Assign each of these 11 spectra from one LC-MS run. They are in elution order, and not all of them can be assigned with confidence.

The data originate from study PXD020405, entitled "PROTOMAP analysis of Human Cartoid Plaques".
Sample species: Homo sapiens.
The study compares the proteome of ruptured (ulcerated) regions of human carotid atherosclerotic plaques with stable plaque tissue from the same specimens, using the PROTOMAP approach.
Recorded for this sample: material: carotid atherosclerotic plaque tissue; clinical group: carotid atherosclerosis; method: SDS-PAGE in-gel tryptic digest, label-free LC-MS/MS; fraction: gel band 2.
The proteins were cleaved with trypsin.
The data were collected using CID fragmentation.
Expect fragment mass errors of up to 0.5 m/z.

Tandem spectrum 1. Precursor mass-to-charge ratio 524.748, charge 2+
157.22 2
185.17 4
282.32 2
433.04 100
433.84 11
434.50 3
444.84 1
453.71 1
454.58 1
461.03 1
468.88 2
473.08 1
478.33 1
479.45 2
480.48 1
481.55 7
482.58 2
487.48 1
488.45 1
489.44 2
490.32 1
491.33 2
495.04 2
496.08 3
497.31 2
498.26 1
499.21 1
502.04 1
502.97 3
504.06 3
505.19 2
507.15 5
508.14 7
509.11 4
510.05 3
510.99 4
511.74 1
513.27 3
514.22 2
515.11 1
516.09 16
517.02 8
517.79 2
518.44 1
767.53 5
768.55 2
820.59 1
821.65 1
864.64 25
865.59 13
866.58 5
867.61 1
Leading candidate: SPPPC[Propionamide]TYGR
ID confidence: outside chance, 35%
Alternatives: n/a
Peak assignments: b2 (185.17) | y7++ (433.04) | y8++ (481.55) | p-H2O++ (516.09) | y6 (767.53) | y6 iso1 (768.55) | y7 (864.64) | y7 iso1 (865.59)

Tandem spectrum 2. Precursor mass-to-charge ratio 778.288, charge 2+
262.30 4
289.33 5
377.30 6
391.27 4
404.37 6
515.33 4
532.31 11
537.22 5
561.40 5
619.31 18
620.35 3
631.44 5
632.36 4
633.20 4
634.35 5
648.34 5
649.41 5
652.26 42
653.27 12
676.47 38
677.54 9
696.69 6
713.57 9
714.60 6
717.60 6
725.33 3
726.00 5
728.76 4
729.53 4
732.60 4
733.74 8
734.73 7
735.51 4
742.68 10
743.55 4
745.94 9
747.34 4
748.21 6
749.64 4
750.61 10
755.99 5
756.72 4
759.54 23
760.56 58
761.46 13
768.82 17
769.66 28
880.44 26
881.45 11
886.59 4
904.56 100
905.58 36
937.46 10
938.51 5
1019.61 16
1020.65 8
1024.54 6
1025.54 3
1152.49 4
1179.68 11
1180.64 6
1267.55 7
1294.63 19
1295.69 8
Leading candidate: SC[Propionamide]DC[Carbamidomethyl]DPMGSQDGGR
ID confidence: probable, 90%
Alternatives: n/a
Peak assignments: b2 (262.30) | y3 (289.33) | b3 (377.30) | y4 (404.37) | y5-NH3 (515.33) | y5 (532.31) | b4 (537.22) | y6 (619.31) | y6 iso1 (620.35) | b5-H2O (634.35) | b5 (652.26) | b5 iso1 (653.27) | y7 (676.47) | y7 iso1 (677.54) | p-H2O++ (769.66) | b7 (880.44) | b7 iso1 (881.45) | y9-H2O (886.59) | y9 (904.56) | y9 iso1 (905.58) | b8 (937.46) | b8 iso1 (938.51) | y10 (1019.61) | y10 iso1 (1020.65) | b9 (1024.54) | b9 iso1 (1025.54) | b10 (1152.49) | y11 (1179.68) | y11 iso1 (1180.64) | b11 (1267.55) | y12 (1294.63) | y12 iso1 (1295.69)

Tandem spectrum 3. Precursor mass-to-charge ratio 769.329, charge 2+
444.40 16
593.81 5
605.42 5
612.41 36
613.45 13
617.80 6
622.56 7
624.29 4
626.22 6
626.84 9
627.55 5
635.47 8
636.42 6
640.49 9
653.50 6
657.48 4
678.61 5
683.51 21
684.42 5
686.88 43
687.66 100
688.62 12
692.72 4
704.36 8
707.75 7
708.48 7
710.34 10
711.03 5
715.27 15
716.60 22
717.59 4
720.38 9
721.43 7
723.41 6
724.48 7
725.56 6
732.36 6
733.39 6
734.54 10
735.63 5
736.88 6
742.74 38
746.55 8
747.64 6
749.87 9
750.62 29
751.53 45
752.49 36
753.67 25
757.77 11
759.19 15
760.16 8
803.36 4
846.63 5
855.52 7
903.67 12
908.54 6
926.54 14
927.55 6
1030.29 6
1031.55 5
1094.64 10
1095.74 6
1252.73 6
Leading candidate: C[Propionamide]TC[Carbamidomethyl]AQGYAPAPDGR
ID confidence: outside chance, 35%
Alternatives: n/a
Peak assignments: y4 (444.40) | y6 (612.41) | y6 iso1 (613.45) | b5 (635.47) | y7 (683.51) | y7 iso1 (684.42) | y8 (846.63) | b7 (855.52) | y9 (903.67) | b8-H2O (908.54) | b8 (926.54) | b8 iso1 (927.55) | b10 (1094.64) | b10 iso1 (1095.74)

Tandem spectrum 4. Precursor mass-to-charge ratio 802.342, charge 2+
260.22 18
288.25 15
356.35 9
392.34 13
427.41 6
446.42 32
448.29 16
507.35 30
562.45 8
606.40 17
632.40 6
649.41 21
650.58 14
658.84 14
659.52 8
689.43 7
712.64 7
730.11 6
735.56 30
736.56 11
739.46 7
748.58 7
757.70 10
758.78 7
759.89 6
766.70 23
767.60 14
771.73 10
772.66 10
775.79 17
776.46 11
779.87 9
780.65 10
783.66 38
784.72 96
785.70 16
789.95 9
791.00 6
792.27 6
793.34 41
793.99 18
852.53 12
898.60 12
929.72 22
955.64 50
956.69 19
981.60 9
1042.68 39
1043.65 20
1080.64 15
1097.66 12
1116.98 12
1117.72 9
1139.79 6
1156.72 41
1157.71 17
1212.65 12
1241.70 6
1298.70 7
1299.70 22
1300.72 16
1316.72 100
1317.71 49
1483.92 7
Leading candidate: C[Propionamide]IC[Carbamidomethyl]NSGYEVDSTGK
ID confidence: favoured, 75%
Alternatives: n/a
Peak assignments: a2 (260.22) | b2 (288.25) | y4 (392.34) | b3 (448.29) | y5 (507.35) | b4 (562.45) | y6 (606.40) | b5-NH3 (632.40) | b5 (649.41) | b6-NH3 (689.43) | y7 (735.56) | y7 iso1 (736.56) | p-H2O++ (793.34) | b7-NH3 (852.53) | y8 (898.60) | y9 (955.64) | y9 iso1 (956.69) | b8-NH3 (981.60) | y10 (1042.68) | y10 iso1 (1043.65) | b9-NH3 (1080.64) | b9 (1097.66) | y11-NH3 (1139.79) | y11 (1156.72) | y11 iso1 (1157.71) | b10 (1212.65) | y12-H2O (1298.70) | b11 (1299.70) | b11 iso1 (1300.72) | y12 (1316.72) | y12 iso1 (1317.71)

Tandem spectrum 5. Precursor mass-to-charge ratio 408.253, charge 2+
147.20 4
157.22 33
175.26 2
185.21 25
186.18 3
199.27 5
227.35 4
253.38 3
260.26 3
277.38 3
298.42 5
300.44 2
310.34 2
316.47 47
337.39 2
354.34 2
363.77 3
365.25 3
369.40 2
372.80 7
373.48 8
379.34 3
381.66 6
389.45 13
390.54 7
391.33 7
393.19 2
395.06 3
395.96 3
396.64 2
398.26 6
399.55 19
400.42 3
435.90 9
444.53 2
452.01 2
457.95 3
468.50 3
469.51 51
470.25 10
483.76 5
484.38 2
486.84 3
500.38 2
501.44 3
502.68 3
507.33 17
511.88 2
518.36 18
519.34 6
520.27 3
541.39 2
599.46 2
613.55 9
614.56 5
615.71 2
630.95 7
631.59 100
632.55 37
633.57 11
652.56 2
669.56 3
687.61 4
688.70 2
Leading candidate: AILENKK
ID confidence: secure, 99%
Alternatives: n/a
Peak assignments: y1 (147.20) | a2 (157.22) | b2 (185.21) | b3 (298.42) | y5++ (316.47) | y3 (389.45) | p-H2O++ (399.55) | y4-H2O (500.38) | y4 (518.36) | y4 iso1 (519.34) | b5 (541.39) | y5-H2O (613.55) | y5 (631.59) | y5 iso1 (632.55) | b6 (669.56)

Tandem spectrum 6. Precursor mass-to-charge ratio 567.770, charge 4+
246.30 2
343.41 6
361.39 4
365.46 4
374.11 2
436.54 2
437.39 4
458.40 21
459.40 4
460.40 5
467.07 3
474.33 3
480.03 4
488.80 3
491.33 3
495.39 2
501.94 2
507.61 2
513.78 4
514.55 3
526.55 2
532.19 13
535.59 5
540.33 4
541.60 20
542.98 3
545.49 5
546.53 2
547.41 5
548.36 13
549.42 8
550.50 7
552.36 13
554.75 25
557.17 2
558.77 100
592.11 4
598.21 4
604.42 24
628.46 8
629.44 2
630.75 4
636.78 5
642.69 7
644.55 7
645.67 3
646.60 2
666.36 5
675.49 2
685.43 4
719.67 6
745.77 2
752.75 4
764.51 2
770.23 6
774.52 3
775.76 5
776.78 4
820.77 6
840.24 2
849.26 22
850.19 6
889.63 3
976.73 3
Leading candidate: RGDMSSN[Deamidated]P[Oxidation]AKETFTTGLDAPR
ID confidence: outside chance, 30%
Alternatives: RGDM[Oxidation]SSN[Deamidated]PAKETFTTGLDAPR [outside chance, 30%]; R[Deamidated]GDM[Oxidation]SSNPAKETFTTGLDAPR [outside chance, 5%]
The peaks do not settle the modification site.
Peak assignments under the best match: y3 (343.41) | y4 (458.40) | y4 iso1 (459.40) | b4 (460.40) | b5 (547.41) | y11++ (604.42) | y6 (628.46) | y6 iso1 (629.44) | b16++ (849.26)

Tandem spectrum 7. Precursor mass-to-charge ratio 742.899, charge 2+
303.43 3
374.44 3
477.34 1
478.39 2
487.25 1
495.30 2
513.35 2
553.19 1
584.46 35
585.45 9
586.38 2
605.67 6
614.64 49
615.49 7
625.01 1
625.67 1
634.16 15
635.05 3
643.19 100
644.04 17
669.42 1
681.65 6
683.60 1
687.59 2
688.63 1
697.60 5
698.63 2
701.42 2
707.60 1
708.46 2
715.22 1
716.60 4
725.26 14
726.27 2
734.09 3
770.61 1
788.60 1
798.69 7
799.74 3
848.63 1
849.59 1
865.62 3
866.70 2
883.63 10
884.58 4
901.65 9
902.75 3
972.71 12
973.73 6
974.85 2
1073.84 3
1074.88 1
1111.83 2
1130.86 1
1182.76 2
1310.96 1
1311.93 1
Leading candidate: SLGPGTC[Propionamide]TLPLAQR
ID confidence: probable, 90%
Alternatives: n/a
Peak assignments: y2 (303.43) | y3 (374.44) | b6 (513.35) | y5 (584.46) | y5 iso1 (585.45) | y11-H2O++ (605.67) | y11++ (614.64) | y12-H2O++ (634.16) | y12++ (643.19) | b7 (687.59) | b7 iso1 (688.63) | y6 (697.60) | y6 iso1 (698.63) | p-H2O++ (734.09) | y7 (798.69) | y7 iso1 (799.74) | b9-H2O (883.63) | b9-H2O iso1 (884.58) | b9 (901.65) | b9 iso1 (902.75) | y8 (972.71) | y8 iso1 (973.73) | y9 (1073.84) | y9 iso1 (1074.88) | b12 (1182.76)

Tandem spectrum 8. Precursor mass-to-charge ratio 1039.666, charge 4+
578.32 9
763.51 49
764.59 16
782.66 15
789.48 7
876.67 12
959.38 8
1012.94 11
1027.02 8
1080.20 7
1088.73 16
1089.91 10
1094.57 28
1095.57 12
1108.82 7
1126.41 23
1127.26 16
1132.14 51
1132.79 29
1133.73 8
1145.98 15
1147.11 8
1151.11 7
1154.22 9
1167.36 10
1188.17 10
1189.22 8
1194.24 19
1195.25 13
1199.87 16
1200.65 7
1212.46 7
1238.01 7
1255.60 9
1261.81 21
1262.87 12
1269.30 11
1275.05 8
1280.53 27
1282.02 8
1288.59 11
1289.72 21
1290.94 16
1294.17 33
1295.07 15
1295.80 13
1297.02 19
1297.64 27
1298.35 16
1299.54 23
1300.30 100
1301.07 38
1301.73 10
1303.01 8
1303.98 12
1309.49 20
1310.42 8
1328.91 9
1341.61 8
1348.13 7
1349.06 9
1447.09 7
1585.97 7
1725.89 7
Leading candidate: unassigned

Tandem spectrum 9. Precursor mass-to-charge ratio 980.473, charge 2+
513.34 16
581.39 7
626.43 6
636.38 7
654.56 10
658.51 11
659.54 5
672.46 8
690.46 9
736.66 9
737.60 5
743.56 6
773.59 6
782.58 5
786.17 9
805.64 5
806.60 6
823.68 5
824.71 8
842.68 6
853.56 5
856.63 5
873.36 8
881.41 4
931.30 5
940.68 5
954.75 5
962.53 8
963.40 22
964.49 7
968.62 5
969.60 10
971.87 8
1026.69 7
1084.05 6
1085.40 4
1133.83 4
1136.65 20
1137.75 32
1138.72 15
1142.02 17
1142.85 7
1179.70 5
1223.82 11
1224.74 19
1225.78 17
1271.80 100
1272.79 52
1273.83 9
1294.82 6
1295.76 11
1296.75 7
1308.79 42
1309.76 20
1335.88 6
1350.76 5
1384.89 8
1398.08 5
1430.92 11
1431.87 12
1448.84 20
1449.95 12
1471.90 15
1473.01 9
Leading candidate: LYIFQASPADAGQYVC[Carbamidomethyl]R picked at isotope +1
ID confidence: uncertain, 40%
Alternatives: LYIFQ[Deamidated]ASPADAGQYVC[Carbamidomethyl]R [outside chance, 10%]
The 1 Da shift has two readings: isotope or deamidation.
Peak assignments under the best match: b7-NH3 (806.60) | y7 (853.56) | y8 (968.62) | y10 (1136.65)

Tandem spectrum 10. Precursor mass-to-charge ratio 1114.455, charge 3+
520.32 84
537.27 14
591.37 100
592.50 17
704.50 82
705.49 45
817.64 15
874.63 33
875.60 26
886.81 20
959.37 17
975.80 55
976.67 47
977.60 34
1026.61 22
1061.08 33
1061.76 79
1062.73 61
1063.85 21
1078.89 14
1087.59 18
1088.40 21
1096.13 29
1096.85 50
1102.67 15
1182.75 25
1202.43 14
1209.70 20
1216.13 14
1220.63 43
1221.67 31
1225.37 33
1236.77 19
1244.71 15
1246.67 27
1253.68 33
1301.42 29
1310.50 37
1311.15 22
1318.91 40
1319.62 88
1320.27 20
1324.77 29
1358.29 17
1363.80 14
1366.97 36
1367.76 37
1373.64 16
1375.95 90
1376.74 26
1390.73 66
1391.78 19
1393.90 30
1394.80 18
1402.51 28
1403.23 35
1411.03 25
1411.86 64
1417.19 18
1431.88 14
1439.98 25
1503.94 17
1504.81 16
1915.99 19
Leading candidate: C[Carbamidomethyl]TC[Carbamidomethyl]DPAGSQN[Deamidated]EGIC[Carbamidomethyl]DSYTDFSTGLIAGQC[Carbamidomethyl]R
ID confidence: uncertain, 55%
Alternatives: C[Carbamidomethyl]TC[Carbamidomethyl]DPAGSQ[Deamidated]NEGIC[Carbamidomethyl]DSYTDFSTGLIAGQC[Carbamidomethyl]R [outside chance, 5%]
The peaks do not settle the modification site.
Peak assignments under the best match: y4 (520.32) | b4 (537.27) | y5 (591.37) | y5 iso1 (592.50) | y6 (704.50) | y7 (817.64) | y8 (874.63) | y9 (975.80) | y19++ (1061.08) | y11 (1209.70) | y12 (1324.77) | b13-H2O (1373.64) | y26++ (1403.23) | b26++ (1411.86)

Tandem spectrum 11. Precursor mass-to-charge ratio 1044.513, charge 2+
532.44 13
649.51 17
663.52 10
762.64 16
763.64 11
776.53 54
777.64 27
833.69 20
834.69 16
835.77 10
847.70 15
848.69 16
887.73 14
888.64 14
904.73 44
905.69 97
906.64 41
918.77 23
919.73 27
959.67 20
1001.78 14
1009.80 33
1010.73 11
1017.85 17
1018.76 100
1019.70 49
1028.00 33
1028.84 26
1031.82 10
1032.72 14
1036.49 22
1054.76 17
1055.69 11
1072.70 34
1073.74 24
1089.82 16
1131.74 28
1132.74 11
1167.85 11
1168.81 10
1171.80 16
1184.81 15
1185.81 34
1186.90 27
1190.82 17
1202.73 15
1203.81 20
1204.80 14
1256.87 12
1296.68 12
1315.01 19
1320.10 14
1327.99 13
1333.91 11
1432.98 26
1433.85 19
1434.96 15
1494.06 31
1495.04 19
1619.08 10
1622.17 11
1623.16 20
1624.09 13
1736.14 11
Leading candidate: APGQLEC[Carbamidomethyl]E[Methyl]TAIAALNSC[Carbamidomethyl]LR
ID confidence: outside chance, 15%
Alternatives: APGQLE[Methyl]C[Carbamidomethyl]ETAIAALNSC[Carbamidomethyl]LR [outside chance, 10%]
The peaks do not settle the modification site.
Peak assignments under the best match: y5 (649.51) | y6 (762.64) | y8 (904.73)